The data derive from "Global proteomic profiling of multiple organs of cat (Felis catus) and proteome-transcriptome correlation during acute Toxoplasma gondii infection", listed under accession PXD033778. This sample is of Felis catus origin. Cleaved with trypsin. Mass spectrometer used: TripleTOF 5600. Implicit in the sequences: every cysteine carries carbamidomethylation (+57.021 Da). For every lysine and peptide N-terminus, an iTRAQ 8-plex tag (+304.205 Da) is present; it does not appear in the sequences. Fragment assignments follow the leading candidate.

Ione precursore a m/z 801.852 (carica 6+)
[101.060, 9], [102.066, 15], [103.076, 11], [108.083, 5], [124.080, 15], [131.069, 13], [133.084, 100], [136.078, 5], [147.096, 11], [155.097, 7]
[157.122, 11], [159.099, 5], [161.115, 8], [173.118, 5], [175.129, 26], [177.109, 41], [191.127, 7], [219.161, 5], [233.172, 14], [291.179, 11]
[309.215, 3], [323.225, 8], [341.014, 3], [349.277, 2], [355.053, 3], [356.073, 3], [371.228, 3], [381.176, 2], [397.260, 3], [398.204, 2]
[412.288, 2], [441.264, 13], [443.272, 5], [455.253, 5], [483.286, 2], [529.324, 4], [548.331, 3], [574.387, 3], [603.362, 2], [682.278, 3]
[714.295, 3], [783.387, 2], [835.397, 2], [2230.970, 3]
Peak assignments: nothing assigned
Peptide call: none found